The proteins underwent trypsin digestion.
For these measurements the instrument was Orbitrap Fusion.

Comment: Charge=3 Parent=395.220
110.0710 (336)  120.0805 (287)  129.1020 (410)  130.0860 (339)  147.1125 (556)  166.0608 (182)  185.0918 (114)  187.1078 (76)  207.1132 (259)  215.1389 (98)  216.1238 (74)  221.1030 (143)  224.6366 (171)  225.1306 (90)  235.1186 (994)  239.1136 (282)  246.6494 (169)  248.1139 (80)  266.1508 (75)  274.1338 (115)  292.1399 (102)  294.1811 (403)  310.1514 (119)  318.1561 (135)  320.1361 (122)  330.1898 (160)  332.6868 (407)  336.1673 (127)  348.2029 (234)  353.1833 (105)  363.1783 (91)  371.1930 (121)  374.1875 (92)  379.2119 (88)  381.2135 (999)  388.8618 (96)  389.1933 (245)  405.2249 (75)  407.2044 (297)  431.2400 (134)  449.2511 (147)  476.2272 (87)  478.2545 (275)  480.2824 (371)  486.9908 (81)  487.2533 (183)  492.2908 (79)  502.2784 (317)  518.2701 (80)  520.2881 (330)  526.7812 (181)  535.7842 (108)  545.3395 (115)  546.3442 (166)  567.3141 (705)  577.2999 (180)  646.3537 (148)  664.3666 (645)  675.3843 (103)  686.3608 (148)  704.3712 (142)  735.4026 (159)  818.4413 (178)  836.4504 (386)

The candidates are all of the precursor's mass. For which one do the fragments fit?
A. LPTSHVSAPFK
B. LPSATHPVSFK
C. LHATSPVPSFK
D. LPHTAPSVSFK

The peptide is LPHTAPSVSFK (D).

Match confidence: 0.99
Fragment assignments: y3+ 381.2135 | PH internal 235.1186 | y5+ 567.3141 | y6+ 664.3666 | y1+ 147.1125 | y1-H2O+ 129.1020 | y6++ 332.6868 | y2+ 294.1811 | y8+ 836.4504 | y4+ 480.2824 | y1-NH3+ 130.0860 | imm H 110.0710 | b5+ 520.2881 | b5-H2O+ 502.2784 | PHTA internal 407.2044 | imm F 120.0805 | HT internal 239.1136 | y9-H2O++ 478.2545 | b3+ 348.2029 | y9++ 487.2533 | y10-H2O++ 526.7812 | y8-H2O+ 818.4413 | b3-H2O+ 330.1898 | y7+ 735.4026 | b7-H2O+ 686.3608 | y6-H2O+ 646.3537 | b4+ 449.2511 | HT-H2O internal 221.1030 | b7+ 704.3712 | PHT-H2O internal 318.1561 | b4-H2O+ 431.2400 | PHT internal 336.1673 | PSVS internal 371.1930 | HTA internal 310.1514 | PS internal 185.0918 | y10++ 535.7842 | HTA-H2O internal 292.1399 | b4++ 225.1306 | a5+ 492.2908 | SV internal 187.1078 | b4-H2O++ 216.1238